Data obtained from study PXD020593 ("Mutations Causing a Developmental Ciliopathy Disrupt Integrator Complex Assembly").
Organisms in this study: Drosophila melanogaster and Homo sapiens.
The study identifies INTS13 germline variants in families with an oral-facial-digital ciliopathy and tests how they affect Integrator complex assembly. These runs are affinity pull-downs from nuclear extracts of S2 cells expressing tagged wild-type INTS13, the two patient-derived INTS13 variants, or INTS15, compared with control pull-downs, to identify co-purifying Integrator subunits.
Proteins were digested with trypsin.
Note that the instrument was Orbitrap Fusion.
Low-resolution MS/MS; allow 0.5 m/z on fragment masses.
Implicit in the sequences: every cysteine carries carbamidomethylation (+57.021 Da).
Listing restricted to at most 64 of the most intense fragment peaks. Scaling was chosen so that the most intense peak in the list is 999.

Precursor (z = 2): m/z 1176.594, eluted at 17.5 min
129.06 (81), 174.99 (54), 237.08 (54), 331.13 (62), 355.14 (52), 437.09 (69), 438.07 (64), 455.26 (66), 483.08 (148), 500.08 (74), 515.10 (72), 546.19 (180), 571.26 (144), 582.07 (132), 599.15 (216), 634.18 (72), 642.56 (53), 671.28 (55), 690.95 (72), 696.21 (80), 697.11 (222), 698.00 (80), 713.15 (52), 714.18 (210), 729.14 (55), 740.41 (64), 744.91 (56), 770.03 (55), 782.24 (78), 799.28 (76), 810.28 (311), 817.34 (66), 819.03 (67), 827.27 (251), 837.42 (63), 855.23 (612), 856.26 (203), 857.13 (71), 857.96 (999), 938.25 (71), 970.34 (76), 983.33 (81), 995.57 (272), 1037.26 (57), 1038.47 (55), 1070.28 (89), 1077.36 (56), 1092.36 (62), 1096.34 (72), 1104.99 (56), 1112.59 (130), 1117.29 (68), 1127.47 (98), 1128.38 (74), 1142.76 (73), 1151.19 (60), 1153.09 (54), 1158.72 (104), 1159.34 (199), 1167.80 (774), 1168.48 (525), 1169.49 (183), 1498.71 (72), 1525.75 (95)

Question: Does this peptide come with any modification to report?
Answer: No, nothing to report.

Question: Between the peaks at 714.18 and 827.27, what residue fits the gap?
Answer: The peaks are 113.09 apart, matching leucine or isoleucine (L/I) with residue mass 113.08.

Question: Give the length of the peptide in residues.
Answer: Residues: 22.

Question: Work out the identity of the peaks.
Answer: parent-H2O++ = 1167.80; y(8)+ = 855.23; parent-NH3++ = 1168.48; b(7)-NH3+ = 810.28; y(19)++ = 995.57; b(7)+ = 827.27; b(6)-NH3+ = 697.11; b(5)+ = 599.15; b(6)+ = 714.18; y(8)+ M+1 = 856.26; y(11)+ = 1169.49; y(5)+ = 546.19; b(4)-NH3+ = 483.08; a(5)+ = 571.26; b(5)-NH3+ = 582.07; y(21)++ = 1112.59; y(15)+ = 1525.75; y(10)+ = 1070.28; y(1)-H2O+ = 129.06; y(9)+ or a(9)+ = 983.33; b(6)-NH3+ M+1 = 698.00; b(6)-H2O+ = 696.21; a(7)+ = 799.28; b(4)+ = 500.08; y(3)+ = 331.13; y(13)++ = 671.28

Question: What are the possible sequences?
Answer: QAYHVDLPSATVSKPPDSQSPK - 99%

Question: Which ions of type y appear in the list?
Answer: y3, y5, y8, y10, y11, y13, y15, y19 and y21.

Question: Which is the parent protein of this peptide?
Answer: LD41464p (Dmel\CG17002, Q7JQT8, Drosophila melanogaster), residues 237 to 258.